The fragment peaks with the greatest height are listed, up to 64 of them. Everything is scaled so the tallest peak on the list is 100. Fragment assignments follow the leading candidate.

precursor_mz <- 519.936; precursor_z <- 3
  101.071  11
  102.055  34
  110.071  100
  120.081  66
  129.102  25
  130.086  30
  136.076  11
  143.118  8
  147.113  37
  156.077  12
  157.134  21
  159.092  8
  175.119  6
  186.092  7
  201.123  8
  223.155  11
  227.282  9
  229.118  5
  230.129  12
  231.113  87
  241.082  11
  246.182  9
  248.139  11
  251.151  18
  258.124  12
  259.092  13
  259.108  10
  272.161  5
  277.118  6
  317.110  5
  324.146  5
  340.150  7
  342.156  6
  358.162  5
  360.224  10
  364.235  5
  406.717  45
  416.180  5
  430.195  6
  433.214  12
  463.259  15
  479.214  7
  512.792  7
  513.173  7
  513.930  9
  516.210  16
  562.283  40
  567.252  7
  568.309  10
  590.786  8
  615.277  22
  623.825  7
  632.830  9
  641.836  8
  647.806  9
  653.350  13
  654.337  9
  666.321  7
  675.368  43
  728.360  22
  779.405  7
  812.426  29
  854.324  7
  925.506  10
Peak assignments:
- 110.07: imm(H)
- 120.08: imm(F)
- 406.72: y7++
- 675.37: y6
- 562.28: y5
- 147.11: y1
- 102.06: imm(E)
- 130.09: y1-NH3
- 812.43: y7
- 129.10: y1-H2O
- 615.28: b5-H2O
- 728.36: b6-H2O
- 251.15: LH internal
- 516.21: b4-H2O
- 463.26: y8++
- 259.09: EE internal
- 433.21: b7-H2O++
- 258.12: b2-H2O
- 101.07: a1
- 223.16: LH-CO internal
- 248.14: a2
- 241.08: EE-H2O internal
- 568.31: y10-H2O++
- 925.51: y8
- 259.11: b2-NH3
- 360.22: y3
- 647.81: b11-H2O++
- 513.93: p-H2O+++
- 632.83: y11-H2O++
- 246.18: y2
- 641.84: y11++
- 590.79: b10-H2O++
- 201.12: IS internal
- 512.79: y9++
- 340.15: EEV-H2O internal
- 277.12: FE internal
- 430.20: ISDN internal
- 229.12: EV internal
- 358.16: EEV internal
- 317.11: SDN internal
- 364.24: LHI internal
- 416.18: SDNV internal
Candidate peptides:
- QFEEVLHISDNVK	almost certain
Chemical formula: C69H108N18O23 | Share of listed intensity explained: 74% | Precursor neutral mass: 1556.786 Da | Order not shown by the fragments: Q1-F2, S9-D10

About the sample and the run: Protein cleavage by trypsin. Fragment ions were generated by HCD.